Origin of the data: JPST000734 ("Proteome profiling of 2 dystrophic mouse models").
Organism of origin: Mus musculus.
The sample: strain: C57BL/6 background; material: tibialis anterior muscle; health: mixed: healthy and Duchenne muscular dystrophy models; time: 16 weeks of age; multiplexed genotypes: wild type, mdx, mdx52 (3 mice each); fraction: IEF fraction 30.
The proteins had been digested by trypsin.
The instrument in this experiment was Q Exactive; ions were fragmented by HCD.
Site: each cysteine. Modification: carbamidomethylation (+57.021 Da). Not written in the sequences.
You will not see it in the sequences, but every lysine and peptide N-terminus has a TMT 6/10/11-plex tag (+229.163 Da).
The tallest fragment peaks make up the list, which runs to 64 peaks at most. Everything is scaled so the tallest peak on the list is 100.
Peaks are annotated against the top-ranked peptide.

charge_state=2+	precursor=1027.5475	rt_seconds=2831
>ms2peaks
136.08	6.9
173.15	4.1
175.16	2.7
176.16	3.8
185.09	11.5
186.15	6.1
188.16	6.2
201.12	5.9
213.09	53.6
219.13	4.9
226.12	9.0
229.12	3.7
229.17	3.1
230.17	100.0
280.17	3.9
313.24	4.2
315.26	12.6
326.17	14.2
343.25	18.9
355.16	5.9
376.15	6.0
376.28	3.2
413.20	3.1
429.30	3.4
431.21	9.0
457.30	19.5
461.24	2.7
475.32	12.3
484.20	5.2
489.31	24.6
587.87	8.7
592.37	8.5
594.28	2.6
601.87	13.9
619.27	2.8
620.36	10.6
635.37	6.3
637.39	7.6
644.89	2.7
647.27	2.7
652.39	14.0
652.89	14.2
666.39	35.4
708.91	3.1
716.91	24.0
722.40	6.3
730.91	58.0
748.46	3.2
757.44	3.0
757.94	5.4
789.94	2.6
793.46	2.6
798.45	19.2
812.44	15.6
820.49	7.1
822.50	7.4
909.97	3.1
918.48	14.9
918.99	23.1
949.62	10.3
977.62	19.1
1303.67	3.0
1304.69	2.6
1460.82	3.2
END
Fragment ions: 219.13 = y2, 431.21 = y4, 594.28 = y5, 343.25 = b1, 457.30 = b2, 620.36 = b3, 977.62 = b4, 601.87 = b6++, 666.39 = b7++, 1460.82 = b8, 730.91 = b8++, 812.44 = b9++, 918.48 = b11++, 201.12 = y2-H2O, 413.20 = y4-H2O, 722.40 = b8-NH3++, 909.97 = b11-NH3++, 315.26 = a1, 429.30 = a2, 592.37 = a3, 949.62 = a4, 326.17 = PDL internal, 355.16 = PQE internal, 376.15 = YPD internal, 484.20 = PQEE internal, 635.37 = NYK internal, 647.27 = PQEEY internal, 136.08 = imm Y, 230.17 = intact tag, 918.99 = b11++ 13C
Putative peptide: LNYKPQEEYPDLS
Conf.: secure
Modified residues: only the fixed ones; Chemical formula: C88[13C]8H146N18[15N]2O29; Error: +1.5 ppm; Intensity explained: 61%; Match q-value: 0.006; Protein: Creatine kinase M-type (Ckm, P07310); Species: Mus musculus; Order not shown by the fragments: P5-Q6, P10-D11, L12-S13